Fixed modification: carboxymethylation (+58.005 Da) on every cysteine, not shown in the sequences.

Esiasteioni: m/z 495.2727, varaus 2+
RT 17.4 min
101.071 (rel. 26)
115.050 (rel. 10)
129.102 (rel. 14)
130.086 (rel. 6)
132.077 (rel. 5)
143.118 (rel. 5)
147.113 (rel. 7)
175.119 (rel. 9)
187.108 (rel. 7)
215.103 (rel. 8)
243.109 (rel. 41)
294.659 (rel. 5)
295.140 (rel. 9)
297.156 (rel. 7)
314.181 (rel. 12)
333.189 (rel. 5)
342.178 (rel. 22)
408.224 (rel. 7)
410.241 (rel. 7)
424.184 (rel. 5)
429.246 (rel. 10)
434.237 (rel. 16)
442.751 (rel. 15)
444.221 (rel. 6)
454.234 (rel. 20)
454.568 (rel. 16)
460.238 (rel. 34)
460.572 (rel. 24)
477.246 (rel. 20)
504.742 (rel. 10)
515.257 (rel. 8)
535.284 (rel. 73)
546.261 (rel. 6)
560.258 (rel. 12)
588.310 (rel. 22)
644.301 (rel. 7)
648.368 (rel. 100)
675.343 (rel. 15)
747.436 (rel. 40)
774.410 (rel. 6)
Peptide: GGQVITTSAR (prob. 99%)
Chemical formula: C40H72N14O15 | Calculated mass: 988.5302 Da | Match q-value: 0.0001 | Stretches of unproven order: S8-A9
Peak identities: 175.119 [y_1 +R], 333.189 [y_3 +SA], 434.237 [y_4 +T], 535.284 [y_5 +T], 648.368 [y_6 +I], 747.436 [y_7 +V], 115.050 [b_2 +GG], 243.109 [b_3 +Q], 342.178 [b_4 +V], 429.246 [y_8-H2O++], 314.181 [a_4], 101.071 [imm(Q)]

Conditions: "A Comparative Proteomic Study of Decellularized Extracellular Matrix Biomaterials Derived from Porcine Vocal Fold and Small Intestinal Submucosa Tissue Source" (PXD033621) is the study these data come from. The biological material was derived from Sus scrofa. Experimental condition: material: vocal fold; treatment: native (not decellularized). Digestion was done with trypsin. MS/MS acquired on Orbitrap Fusion.